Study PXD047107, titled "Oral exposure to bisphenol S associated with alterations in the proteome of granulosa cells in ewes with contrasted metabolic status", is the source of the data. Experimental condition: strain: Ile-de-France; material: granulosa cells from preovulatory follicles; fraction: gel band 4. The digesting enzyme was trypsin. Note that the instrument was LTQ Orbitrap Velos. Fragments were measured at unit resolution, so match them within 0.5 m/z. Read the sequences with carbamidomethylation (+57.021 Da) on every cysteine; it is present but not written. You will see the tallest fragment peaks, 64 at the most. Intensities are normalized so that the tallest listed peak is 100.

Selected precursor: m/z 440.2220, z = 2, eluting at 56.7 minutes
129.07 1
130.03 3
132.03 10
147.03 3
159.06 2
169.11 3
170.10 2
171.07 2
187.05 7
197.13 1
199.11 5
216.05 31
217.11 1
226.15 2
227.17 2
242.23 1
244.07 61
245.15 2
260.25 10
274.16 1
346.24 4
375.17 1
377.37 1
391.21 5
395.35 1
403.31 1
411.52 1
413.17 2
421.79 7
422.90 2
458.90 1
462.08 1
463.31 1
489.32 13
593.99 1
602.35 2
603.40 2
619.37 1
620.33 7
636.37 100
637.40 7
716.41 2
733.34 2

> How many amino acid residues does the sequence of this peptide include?
Residue count: 7.

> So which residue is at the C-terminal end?
K = lysine.

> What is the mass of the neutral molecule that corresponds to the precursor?
The neutral mass is 878.429 Da, from (m/z − 1.00728) × 2.

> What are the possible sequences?
GWFNDIK [0.99]

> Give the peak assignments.
130.03 is y1-NH3+; 147.03 is y1+; 159.06 is imm W; 216.05 is a2+; 226.15 is b2-H2O+; 244.07 is b2+; 260.25 is y2+; 391.21 is b3+; 489.32 is y4+; 603.40 is b5-NH3+; 620.33 is b5+; 636.37 is y5+; 637.40 is y5+ isotope

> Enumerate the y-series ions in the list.
y1, y2, y4 and y5.

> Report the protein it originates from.
Uncharacterized protein (LOC101113331, A0AC11CBH1), residues 110 to 116 (other genes whose proteins hold it: 2).

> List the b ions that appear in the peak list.
b2, b3 and b5.

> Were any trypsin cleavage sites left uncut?
None.